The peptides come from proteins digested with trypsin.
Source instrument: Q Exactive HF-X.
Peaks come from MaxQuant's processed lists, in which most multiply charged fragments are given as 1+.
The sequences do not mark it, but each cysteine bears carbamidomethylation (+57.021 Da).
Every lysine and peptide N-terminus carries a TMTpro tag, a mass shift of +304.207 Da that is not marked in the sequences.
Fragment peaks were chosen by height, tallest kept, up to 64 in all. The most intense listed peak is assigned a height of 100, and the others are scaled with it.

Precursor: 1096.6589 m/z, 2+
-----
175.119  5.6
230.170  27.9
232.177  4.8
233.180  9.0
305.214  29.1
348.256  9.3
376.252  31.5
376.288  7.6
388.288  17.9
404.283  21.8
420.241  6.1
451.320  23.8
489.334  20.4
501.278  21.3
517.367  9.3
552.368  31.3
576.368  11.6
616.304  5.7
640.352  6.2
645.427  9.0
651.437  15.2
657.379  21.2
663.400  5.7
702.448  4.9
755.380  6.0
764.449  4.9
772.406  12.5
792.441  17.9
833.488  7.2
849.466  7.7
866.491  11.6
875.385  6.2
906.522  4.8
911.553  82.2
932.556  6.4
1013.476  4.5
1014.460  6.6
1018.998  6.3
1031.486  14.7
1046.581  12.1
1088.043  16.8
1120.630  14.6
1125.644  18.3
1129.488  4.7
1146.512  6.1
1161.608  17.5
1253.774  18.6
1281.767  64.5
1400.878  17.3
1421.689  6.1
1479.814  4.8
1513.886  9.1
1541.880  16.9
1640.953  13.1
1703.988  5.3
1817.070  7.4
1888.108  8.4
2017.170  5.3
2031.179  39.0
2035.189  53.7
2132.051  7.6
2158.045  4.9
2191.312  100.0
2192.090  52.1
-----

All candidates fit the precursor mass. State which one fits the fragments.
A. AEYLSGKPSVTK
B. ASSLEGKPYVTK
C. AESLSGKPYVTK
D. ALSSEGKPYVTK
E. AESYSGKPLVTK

D
Matching b and y ions: 7 for A, 13 for B, 12 for C, 16 for D and 8 for E.

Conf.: confident
Explained peaks: cleaved tag at 305.214 | a1 at 348.256 | b1 at 376.252 | y1 at 451.320 | b2 at 489.334 | y2 at 552.368 | b3 at 576.368 | y3 at 651.437 | b4 at 663.400 | a5 at 764.449 | b5 at 792.441 | b6 at 849.466 | y5 at 911.553 | a7 at 1253.774 | b7 at 1281.767 | y7 at 1400.878 | a9 at 1513.886 | b9 at 1541.880 | b10 at 1640.953 | y10 at 1703.988 | y11 at 1817.070